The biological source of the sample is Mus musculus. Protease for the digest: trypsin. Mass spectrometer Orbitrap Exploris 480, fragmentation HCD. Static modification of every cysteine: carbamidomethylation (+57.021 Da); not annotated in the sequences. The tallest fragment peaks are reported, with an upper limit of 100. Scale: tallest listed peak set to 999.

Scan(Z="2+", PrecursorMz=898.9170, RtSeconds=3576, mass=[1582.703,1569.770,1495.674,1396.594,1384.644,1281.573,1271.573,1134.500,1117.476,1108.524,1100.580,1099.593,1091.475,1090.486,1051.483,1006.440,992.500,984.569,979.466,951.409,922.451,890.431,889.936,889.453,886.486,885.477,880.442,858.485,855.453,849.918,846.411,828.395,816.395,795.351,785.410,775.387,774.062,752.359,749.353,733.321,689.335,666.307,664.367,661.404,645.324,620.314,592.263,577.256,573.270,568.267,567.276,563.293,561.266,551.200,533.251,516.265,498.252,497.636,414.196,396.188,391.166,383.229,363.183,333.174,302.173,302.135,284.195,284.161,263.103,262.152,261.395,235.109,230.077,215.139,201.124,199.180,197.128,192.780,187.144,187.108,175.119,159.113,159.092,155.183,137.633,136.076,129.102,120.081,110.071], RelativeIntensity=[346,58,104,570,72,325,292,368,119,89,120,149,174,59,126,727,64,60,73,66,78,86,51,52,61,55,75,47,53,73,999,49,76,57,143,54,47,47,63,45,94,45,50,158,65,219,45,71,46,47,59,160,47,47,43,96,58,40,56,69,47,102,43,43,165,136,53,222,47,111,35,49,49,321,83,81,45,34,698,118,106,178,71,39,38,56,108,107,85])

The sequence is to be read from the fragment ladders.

The precursor ion at m/z 898.9170 carries charge 2+, so its neutral mass is 1795.819 Da.

Here is the y series, read from the C-terminus and starting from water plus a proton (19.018):
y1 175.119: +156.101 = R
y2 262.152: +87.033 = S
y? 563.293: +301.141 = an unassigned stretch
y? 620.314: +57.021 = G
y? 749.353: +129.039 = E
y? 846.411: +97.058 = P
y? 1006.440: +160.029 = C(+57.02)
y? 1134.500: +128.060 = Q
y? 1281.573: +147.073 = F
y? 1396.594: +115.021 = D
y? 1495.674: +99.080 = V
y? 1582.703: +87.029 = S
Remaining mass between the last y ion and MH+: 214.12 = tentatively L/I + T, order unknown

Stepping through the b ions from the N-terminus, beginning from a proton (1.007):
b2 215.139: +214.132 = tentatively L/I + T, order unknown
b3 302.173: +87.034 = S
b5 516.265: +214.092 = tentatively D + V, order unknown
b? 951.409: +435.144 = an unassigned stretch

Together the steps give [214.132]SVDFQCPEG[301.141]SR, with each open stretch written as its mass.

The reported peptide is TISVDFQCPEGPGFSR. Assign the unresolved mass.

- TI: calculated 214.132, observed 214.132
- PGF: calculated 301.143, observed 301.141
Total: 1795.820 Da calculated, 1795.819 Da from the precursor.

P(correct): 99%
Identified fragments:
y8	846.411
y9	1006.440
a2	187.144
y12	1396.594
y10	1134.500
y14	1582.703
y11	1281.573
b2	215.139
b3-H2O	284.161
y6	620.314
int(SV-CO)	159.113
b3	302.173
y5	563.293
int(SVD)	302.135
y10-NH3	1117.476
int(SV)	187.108
y2	262.152
Imm-F	120.081
y1	175.119
y13	1495.674
b4-H2O	383.229
b5	516.265
int(IS)	201.124
b8	951.409
b6-H2O	645.324
y7	749.353
b5-H2O	498.252
y8-H2O	828.395
int(FS)	235.109
int(DF)	263.103
b2-H2O	197.128
Likely also present: EVGQIYEALEETSSSR (2+), giving b4 414.196, y6 666.307, y7 795.351, b8 890.431, y9 979.466, y11 1271.573